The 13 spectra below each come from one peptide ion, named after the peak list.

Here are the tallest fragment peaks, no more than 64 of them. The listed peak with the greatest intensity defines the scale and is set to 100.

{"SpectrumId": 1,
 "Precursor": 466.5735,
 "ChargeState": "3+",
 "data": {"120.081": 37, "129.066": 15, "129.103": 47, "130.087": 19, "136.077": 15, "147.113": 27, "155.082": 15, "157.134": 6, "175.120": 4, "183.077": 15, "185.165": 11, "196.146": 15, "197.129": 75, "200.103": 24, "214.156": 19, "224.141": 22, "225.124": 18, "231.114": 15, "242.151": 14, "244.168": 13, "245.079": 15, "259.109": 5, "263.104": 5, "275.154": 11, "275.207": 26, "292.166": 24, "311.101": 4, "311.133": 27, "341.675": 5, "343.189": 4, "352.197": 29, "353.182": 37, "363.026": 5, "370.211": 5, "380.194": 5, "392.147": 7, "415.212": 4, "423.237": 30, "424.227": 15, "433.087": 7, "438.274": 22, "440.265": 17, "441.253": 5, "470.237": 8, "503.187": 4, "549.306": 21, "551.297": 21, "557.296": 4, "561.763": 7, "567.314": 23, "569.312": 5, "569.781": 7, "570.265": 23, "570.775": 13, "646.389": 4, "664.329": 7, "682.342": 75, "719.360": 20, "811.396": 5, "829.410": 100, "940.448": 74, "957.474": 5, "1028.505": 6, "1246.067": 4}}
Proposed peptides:
  QLQAQFDEYKK: 99%
Modified residues: none; Bond coverage: 9 of 10
What each peak is:
mz,ion
120.081,immonium F
129.103,y1-H2O
130.087,y1-NH3
136.077,immonium Y
147.113,y1
200.103,int(QA)
214.156,a2
224.141,b2-H2O
225.124,b2-NH3
242.151,b2
245.079,int(DE)
263.104,int(FD)
275.154,y4-H2O++
275.207,y2
292.166,int(YK)
341.675,y5++
352.197,b3-H2O
353.182,b3-NH3
370.211,b3
392.147,int(FDE)
415.212,y6++
423.237,b4-H2O
424.227,b4-NH3
438.274,y3
441.253,b4
470.237,y7-H2O++
549.306,y4-H2O
551.297,b5-H2O
567.314,y4
569.312,b5
569.781,y9-H2O++
570.265,y9-NH3++
664.329,y5-H2O
682.342,y5
811.396,y6-H2O
829.410,y6
940.448,y7-NH3
957.474,y7
1028.505,y8

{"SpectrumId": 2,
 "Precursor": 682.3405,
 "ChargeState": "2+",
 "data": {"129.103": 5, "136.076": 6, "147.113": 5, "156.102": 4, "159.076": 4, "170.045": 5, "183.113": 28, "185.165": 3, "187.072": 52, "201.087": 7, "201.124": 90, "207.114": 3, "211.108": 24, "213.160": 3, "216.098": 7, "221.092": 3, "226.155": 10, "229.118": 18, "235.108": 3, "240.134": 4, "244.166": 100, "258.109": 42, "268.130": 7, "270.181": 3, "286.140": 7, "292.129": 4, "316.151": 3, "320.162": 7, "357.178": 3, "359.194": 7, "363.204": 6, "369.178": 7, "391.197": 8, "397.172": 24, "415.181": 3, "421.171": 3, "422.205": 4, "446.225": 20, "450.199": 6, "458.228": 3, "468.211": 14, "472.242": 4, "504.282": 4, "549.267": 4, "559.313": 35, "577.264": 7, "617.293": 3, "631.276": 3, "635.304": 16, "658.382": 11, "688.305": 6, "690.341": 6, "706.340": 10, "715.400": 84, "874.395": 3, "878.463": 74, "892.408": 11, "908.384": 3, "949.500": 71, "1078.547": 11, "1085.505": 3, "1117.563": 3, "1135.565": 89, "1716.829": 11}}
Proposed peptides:
  EVGEAYGVLSDPK: 99%
Modified residues: none; Bond coverage: 11 of 12
What each peak is:
mz,ion
129.103,y1-H2O
136.076,immonium Y
147.113,y1
159.076,int(GE-CO)
185.165,int(VL-CO)
187.072,int(GE)
201.087,int(EA)
201.124,a2
207.114,int(AY-CO)
211.108,b2-H2O
213.160,int(VL)
221.092,int(YG)
226.155,y2-H2O
229.118,b2
235.108,int(AY)
244.166,y2
258.109,int(GEA)
268.130,b3-H2O
270.181,int(GVL)
286.140,b3
292.129,int(AYG)
316.151,int(LSD)
320.162,int(YGV)
357.178,int(VGEA)
359.194,y3
391.197,int(AYGV)
397.172,b4-H2O
415.181,b4
421.171,int(GEAY)
446.225,y4
468.211,b5-H2O
559.313,y5
631.276,b6-H2O
658.382,y6
715.400,y7
878.463,y8
949.500,y9
1078.547,y10
1117.563,y11-H2O
1135.565,y11

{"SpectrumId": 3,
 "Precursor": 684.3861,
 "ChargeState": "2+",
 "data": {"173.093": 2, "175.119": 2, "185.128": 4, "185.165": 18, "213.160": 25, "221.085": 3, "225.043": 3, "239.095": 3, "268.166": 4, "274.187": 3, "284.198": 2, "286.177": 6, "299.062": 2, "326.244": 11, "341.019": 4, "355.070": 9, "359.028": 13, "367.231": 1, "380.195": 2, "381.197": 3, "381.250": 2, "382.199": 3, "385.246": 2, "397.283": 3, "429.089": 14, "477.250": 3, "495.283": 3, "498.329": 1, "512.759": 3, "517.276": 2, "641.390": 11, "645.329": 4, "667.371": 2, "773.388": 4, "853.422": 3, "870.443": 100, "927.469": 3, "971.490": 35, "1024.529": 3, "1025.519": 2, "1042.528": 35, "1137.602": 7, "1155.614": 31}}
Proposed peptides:
  LVLATPQQNEVR: 99%
Modified residues: none; Bond coverage: 9 of 11
What each peak is:
mz,ion
173.093,int(AT)
175.119,y1
185.128,int(LA)
185.165,a2
213.160,b2
268.166,int(LAT-H2O)
274.187,y2
284.198,int(VLA)
286.177,int(LAT)
326.244,b3
385.246,int(VLAT)
397.283,b4
498.329,b5
512.759,y9-H2O++
517.276,y4
645.329,y5
773.388,y6
853.422,y7-NH3
870.443,y7
971.490,y8
1042.528,y9
1137.602,y10-H2O
1155.614,y10

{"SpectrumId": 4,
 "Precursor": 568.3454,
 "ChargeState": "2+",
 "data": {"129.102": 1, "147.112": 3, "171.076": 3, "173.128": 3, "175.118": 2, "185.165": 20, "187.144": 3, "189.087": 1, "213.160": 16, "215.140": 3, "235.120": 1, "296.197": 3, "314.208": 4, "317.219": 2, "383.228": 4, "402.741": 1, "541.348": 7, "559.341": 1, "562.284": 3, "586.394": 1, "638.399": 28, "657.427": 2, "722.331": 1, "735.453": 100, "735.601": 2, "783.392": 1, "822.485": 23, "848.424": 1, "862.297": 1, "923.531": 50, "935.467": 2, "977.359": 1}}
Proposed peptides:
  VLTSPPPGIVR: 99%
Modified residues: none; Bond coverage: 6 of 10
What each peak is:
mz,ion
171.076,int(TS-H2O)
175.118,y1
185.165,a2
187.144,int(LT-CO)
189.087,int(TS)
213.160,b2
215.140,int(LT)
296.197,b3-H2O
314.208,b3
383.228,b4-H2O
402.741,y8-H2O++
541.348,y5
559.341,parent-H2O++
638.399,y6
735.453,y7
822.485,y8
923.531,y9

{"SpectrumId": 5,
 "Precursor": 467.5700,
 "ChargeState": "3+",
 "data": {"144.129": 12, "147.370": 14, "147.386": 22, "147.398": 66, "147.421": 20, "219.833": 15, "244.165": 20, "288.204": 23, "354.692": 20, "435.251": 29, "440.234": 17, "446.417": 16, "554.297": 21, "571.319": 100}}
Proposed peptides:
  RATIEHEM(+15.99)ELR: 90%
Modified residues: oxidation on M8; Bond coverage: 3 of 10
What each peak is:
mz,ion
288.204,y2
354.692,b6++
554.297,b5-NH3
571.319,b5

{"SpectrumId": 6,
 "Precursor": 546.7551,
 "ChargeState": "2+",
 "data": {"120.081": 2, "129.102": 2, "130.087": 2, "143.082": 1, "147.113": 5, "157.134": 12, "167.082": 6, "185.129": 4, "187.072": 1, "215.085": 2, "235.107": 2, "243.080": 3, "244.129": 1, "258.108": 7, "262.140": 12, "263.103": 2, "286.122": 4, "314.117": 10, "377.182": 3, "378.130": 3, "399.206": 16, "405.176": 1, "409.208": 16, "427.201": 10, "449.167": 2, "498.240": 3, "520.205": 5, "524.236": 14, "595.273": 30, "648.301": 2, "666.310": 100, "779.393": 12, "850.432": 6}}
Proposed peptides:
  (-17.03)-QMAIAADFDK: 99%
Modified residues: cyclisation to pyroglutamate on the N-terminus; Bond coverage: 8 of 9
What each peak is:
mz,ion
120.081,immonium F
129.102,y1-H2O
130.087,y1-NH3
143.082,int(AA)
147.113,y1
157.134,int(AI-CO)
185.129,int(AI)
187.072,int(AD)
215.085,a2
235.107,int(DF-CO)
243.080,b2
244.129,y2-H2O
258.108,int(AAD)
262.140,y2
263.103,int(DF)
286.122,a3
314.117,b3
378.130,int(DFD)
399.206,a4
405.176,int(AADF)
409.208,y3
427.201,b4
449.167,int(ADFD)
498.240,b5
524.236,y4
595.273,y5
648.301,y6-H2O
666.310,y6
779.393,y7
850.432,y8

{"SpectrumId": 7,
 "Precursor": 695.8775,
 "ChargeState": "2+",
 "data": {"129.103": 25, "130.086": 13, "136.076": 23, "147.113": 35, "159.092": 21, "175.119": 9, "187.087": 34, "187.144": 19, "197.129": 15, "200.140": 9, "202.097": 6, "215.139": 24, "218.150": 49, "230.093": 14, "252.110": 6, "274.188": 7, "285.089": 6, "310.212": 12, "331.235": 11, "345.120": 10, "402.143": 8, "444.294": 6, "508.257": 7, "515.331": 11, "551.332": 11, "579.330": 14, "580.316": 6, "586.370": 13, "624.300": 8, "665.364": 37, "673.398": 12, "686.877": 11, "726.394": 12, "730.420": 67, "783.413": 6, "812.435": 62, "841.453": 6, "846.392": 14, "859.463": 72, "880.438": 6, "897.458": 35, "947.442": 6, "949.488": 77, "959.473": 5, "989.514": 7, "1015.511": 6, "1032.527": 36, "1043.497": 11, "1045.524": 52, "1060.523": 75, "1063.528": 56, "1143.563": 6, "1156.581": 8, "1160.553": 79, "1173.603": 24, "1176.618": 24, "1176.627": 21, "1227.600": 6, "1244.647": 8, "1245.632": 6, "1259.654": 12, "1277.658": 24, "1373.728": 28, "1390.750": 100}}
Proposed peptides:
  LTLNHFGNYLAK: 99%
Modified residues: none; Bond coverage: 11 of 11
What each peak is:
mz,ion
129.103,y1-H2O
130.086,y1-NH3
136.076,immonium Y
147.113,y1
187.144,a2
197.129,b2-H2O
200.140,y2-H2O
215.139,b2
218.150,y2
252.110,int(NH)
310.212,b3-H2O
331.235,y3
551.332,a5
579.330,b5
665.364,y6
686.877,parent-H2O++
726.394,b6
783.413,b7
812.435,y7
880.438,b8-NH3
897.458,b8
949.488,y8
1032.527,a9
1043.497,b9-NH3
1060.523,b9
1063.528,y9
1156.581,b10-NH3
1173.603,b10
1176.618,y10
1227.600,b11-NH3
1244.647,b11
1259.654,y11-H2O
1277.658,y11
1390.750,parent

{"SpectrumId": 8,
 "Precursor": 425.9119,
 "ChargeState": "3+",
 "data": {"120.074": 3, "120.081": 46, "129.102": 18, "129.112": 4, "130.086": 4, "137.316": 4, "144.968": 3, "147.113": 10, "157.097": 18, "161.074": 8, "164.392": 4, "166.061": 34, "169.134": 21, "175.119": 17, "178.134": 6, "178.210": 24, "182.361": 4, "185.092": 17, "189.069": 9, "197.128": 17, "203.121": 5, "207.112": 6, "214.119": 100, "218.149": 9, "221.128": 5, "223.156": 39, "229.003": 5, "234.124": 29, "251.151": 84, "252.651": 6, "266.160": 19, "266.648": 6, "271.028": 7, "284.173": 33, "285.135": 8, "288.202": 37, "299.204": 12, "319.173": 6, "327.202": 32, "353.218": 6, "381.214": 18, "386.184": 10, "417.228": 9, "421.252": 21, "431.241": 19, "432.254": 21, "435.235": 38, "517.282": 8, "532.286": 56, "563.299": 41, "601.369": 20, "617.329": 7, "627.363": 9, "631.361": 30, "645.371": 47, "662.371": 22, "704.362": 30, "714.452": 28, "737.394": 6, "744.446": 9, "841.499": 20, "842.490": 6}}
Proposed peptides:
  IHPSPVLTFHK: 99%
Modified residues: none; Bond coverage: 8 of 10
What each peak is:
mz,ion
120.081,immonium F
129.102,y1-H2O
130.086,y1-NH3
147.113,y1
223.156,a2
251.151,b2
266.160,y2-H2O
266.648,b5++
284.173,y2
381.214,int(PSPV)
386.184,int(TFH)
417.228,b4-H2O
421.252,y7++
431.241,y3
435.235,b4
532.286,b5
627.363,y5-H2O
631.361,b6
645.371,y5
744.446,b7
841.499,y7

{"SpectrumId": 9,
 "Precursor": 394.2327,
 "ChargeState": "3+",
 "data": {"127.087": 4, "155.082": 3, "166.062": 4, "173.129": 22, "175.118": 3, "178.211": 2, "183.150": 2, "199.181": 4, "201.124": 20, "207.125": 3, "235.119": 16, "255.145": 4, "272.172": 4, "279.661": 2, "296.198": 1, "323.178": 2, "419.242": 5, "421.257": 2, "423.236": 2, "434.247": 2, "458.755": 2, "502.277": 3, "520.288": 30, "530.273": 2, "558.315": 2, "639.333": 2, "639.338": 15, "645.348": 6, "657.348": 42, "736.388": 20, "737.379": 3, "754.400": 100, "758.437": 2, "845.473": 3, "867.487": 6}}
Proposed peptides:
  LSLLPHTFPR: 99%
Modified residues: none; Bond coverage: 8 of 9
What each peak is:
mz,ion
173.129,a2
175.118,y1
201.124,b2
207.125,int(PH-CO)
235.119,int(PH)
255.145,y2-NH3
272.172,y2
296.198,b3-H2O
419.242,y3
434.247,y7++
502.277,y4-H2O
520.288,y4
639.338,y5-H2O
657.348,y5
736.388,y6-H2O
737.379,y6-NH3
754.400,y6
867.487,y7

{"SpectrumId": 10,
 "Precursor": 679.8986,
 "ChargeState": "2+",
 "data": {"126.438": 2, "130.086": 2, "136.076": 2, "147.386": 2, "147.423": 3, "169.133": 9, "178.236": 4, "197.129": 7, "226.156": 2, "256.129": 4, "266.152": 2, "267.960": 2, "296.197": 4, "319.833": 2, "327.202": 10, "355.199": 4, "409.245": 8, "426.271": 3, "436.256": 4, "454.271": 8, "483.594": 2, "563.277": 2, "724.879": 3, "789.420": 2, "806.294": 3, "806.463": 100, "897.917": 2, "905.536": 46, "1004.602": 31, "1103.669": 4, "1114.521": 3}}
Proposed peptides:
  TGPVVVPIGQHVR: 90%
Modified residues: none; Bond coverage: 4 of 12
What each peak is:
mz,ion
169.133,int(PV-CO)
197.129,int(PV)
256.129,b3
296.197,int(PVV)
327.202,a4
355.199,b4
426.271,a5
436.256,b5-H2O
454.271,b5
806.463,y7
905.536,y8
1004.602,y9
1103.669,y10

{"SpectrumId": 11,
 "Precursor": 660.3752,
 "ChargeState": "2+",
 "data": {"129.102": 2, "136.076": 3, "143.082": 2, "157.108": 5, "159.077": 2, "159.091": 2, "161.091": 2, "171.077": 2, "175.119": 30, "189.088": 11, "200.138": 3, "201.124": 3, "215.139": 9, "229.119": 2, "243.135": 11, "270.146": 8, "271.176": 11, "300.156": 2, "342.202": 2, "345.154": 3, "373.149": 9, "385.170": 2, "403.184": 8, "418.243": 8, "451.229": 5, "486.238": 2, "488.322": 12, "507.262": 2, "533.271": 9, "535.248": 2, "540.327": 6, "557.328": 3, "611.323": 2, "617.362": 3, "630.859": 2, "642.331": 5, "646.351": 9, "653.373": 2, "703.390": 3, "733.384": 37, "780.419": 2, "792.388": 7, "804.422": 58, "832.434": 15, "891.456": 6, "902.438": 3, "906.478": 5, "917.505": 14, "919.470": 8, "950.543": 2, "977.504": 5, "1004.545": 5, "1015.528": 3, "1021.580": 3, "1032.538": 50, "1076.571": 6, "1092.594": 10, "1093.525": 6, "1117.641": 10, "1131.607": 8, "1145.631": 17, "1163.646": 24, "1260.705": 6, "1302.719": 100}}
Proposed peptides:
  RAAAAVYESLLR: 99%
Modified residues: none; Bond coverage: 10 of 11
What each peak is:
mz,ion
136.076,immonium Y
157.108,y1-H2O
175.119,y1
271.176,y2-NH3
451.229,b9-H2O++
488.322,y4
540.327,b6
617.362,y5
703.390,b7
780.419,y6
832.434,b8
902.438,b9-NH3
919.470,b9
950.543,y8
1004.545,y9-NH3
1015.528,b10-NH3
1021.580,y9
1032.538,b10
1092.594,y10
1117.641,a11
1145.631,b11
1163.646,y11

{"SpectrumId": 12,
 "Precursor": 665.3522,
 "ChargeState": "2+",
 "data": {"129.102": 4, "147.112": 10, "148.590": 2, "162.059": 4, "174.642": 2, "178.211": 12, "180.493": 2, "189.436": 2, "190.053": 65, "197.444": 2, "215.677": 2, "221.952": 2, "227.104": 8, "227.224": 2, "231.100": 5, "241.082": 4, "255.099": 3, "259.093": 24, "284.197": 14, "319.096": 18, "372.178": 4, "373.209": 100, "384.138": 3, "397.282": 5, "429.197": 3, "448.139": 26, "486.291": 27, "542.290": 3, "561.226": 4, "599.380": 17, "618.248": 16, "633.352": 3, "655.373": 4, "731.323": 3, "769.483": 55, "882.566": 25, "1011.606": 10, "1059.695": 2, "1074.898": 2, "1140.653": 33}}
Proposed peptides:
  (+42.01)-M(+15.99)EEIGIILPEK: 99%
Modified residues: acetylation on the N-terminus and oxidation on M1; Bond coverage: 9 of 10
What each peak is:
mz,ion
129.102,y1-H2O
147.112,y1
162.059,a1
190.053,b1
227.104,int(PE)
231.100,int(EE-CO)
241.082,int(EE-H2O)
255.099,b2-CH4SO
259.093,int(EE)
284.197,int(IGI)
319.096,b2
372.178,int(EEI)
373.209,y3
384.138,b3-CH4SO
397.282,int(IGII)
429.197,int(EEIG)
448.139,b3
486.291,y4
561.226,b4
599.380,y5
618.248,b5
633.352,parent-CH4SO++
731.323,b6
769.483,y7
882.566,y8
1011.606,y9
1140.653,y10

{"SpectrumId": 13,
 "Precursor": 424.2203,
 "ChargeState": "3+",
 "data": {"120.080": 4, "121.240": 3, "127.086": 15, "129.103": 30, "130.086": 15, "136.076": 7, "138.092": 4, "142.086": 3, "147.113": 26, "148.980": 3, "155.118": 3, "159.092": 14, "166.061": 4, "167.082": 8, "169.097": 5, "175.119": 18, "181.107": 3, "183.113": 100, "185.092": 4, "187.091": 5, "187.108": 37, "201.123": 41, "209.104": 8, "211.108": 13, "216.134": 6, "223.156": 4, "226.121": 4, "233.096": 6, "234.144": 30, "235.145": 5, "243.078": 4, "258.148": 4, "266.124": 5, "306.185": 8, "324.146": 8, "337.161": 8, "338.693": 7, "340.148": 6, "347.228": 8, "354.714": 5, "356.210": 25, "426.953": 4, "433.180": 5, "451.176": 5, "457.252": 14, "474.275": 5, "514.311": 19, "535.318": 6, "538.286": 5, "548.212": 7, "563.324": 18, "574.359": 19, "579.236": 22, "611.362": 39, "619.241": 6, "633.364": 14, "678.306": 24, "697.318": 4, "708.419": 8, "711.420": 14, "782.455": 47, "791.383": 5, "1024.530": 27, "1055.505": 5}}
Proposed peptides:
  EVEMAHQVLSK: 99%
Modified residues: none; Bond coverage: 7 of 10
What each peak is:
mz,ion
129.103,y1-H2O
130.086,y1-NH3
147.113,y1
201.123,a2
211.108,b2-H2O
216.134,y2-H2O
234.144,y2
337.161,int(AHQ)
340.148,b3-H2O
347.228,y3
356.210,y6++
457.252,y8++
574.359,y5
711.420,y6
782.455,y7
1024.530,y9-H2O

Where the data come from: Organisms in this study: Spodoptera frugiperda and Trichoplusia ni. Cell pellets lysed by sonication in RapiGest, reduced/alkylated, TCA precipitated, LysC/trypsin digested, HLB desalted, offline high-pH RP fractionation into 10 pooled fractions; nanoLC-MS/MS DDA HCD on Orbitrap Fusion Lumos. The proteins underwent trypsin digestion. Multiply charged fragments may be listed at their singly charged m/z, since the data were charge-deconvoluted.